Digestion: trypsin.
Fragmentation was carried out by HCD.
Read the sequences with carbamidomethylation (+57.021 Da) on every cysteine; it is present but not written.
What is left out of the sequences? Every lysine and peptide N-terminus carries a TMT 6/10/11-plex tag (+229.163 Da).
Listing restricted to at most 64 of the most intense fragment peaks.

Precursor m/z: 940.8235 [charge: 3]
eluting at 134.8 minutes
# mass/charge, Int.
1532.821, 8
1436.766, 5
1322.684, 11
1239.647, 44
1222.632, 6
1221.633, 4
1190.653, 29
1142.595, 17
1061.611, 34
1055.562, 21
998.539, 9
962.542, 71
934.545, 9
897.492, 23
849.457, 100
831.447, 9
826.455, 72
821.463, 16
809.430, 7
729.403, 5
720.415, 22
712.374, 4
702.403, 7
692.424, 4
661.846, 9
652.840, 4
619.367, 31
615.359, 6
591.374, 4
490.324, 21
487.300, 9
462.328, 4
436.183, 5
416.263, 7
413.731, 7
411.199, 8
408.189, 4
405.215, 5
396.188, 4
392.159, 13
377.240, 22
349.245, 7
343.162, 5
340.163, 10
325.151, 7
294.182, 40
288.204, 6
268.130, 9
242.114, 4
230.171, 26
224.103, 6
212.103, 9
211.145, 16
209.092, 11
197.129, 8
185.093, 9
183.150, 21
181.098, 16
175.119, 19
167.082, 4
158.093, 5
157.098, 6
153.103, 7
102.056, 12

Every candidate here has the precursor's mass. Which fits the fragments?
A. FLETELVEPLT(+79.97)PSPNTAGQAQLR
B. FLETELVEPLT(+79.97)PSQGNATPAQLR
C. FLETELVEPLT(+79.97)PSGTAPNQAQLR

The answer is C. A count of matched b and y ions gives 16 for A, 15 for B and 21 for C.

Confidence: 99%
Labelled peaks: immonium E = 102.056; internal-PS-CO = 157.098; y1-NH3 = 158.093; internal-PS-H2O = 167.082; y1 = 175.119; internal-PL-CO = 183.150; internal-PS = 185.093; internal-PL = 211.145; internal-PN = 212.103; internal-PSG-H2O = 224.103; whole tag = 230.171; internal-PSG = 242.114; y2 = 288.204; internal-PNQ = 340.163; internal-PSGT = 343.162; a1 = 349.245; b1 = 377.240; internal-PLT(+79.97) = 392.159; y7-NH3^2+ = 405.215; internal-APNQ = 411.199; y7^2+ = 413.731; y3 = 416.263; a2 = 462.328; y4 = 487.300; b2 = 490.324; a3 = 591.374; y5 = 615.359; b3 = 619.367; y13-H3PO4^2+ = 661.846; a4 = 692.424; b4-H2O = 702.403; y6-NH3 = 712.374; b4 = 720.415; y6 = 729.403; y7-NH3 = 809.430; a5 = 821.463; y7 = 826.455; b5-H2O = 831.447; b5 = 849.457; y8 = 897.492; a6 = 934.545; b6 = 962.542; y9 = 998.539; y10 = 1055.562; b7 = 1061.611; y11 = 1142.595; b8 = 1190.653; y12-H2O = 1221.633; y12-H2O isotope = 1222.632; y12 = 1239.647; y13-H3PO4 = 1322.684; y15-H3PO4 = 1532.821